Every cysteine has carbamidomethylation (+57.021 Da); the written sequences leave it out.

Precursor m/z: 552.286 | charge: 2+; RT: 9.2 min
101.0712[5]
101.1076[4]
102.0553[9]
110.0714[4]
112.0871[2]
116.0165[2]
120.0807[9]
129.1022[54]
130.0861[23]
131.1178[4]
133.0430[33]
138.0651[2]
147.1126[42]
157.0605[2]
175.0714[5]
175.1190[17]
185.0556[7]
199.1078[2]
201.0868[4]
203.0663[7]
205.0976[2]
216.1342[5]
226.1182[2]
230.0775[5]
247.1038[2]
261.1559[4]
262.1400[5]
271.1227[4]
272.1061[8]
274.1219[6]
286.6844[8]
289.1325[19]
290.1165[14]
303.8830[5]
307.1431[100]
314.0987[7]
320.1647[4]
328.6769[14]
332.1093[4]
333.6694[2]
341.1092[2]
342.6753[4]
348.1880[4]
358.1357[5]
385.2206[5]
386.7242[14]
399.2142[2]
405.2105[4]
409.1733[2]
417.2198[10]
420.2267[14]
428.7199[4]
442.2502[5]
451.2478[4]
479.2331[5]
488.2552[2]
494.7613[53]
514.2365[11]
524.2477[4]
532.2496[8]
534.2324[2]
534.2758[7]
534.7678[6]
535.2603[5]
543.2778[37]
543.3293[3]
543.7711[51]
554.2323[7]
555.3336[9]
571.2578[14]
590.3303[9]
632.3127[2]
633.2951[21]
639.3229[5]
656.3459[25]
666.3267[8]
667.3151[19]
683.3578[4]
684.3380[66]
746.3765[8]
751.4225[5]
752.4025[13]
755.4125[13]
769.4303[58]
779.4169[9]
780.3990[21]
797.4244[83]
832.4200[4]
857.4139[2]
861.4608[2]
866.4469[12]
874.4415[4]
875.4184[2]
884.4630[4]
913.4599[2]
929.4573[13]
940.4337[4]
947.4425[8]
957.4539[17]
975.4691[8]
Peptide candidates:
- QNRDGIICK 99%
Monoisotopic mass: 1102.5553 Da
Matched intensity: 65%
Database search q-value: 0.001
From protein: Myosin regulatory light chain 2, atrial isoform (MYL7, Q01449)
Residues: 46-54
Species: Homo sapiens
Assignments: 147.1126: y1; 307.1431: y2; 420.2267: y3; 590.3303: y5; 861.4608: y7; 488.2552: y8^2; 514.2365: b4; 571.2578: b5; 684.3380: b6; 342.6753: b6^2; 797.4244: b7; 957.4539: b8; 479.2331: b8^2; 129.1022: y1-H2O; 130.0861: y1-NH3; 289.1325: y2-H2O; 290.1165: y2-NH3; 554.2323: b5-NH3; 666.3267: b6-H2O; 667.3151: b6-NH3; 333.6694: b6-H2O^2; 779.4169: b7-H2O; 780.3990: b7-NH3; 940.4337: b8-NH3; 101.0712: a1; 656.3459: a6; 769.4303: a7; 929.4573: a8; 543.2778: prec-H2O^2; 543.7711: prec-NH3^2; 274.1219: IC internal; 101.1076: Imm-K; 112.0871: Imm-R-NH3; 133.0430: Imm-C(cam)

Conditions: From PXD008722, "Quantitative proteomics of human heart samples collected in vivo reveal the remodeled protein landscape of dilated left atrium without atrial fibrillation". Sampled organism(s): Homo sapiens. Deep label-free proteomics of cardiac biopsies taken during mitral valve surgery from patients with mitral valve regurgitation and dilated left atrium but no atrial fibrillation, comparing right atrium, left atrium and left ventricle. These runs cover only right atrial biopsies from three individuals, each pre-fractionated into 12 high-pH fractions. The sample: material: right atrium biopsy; clinical group: mitral valve regurgitation; fraction: 5. Protease: trypsin. Fragmentation: HCD; instrument: Q Exactive.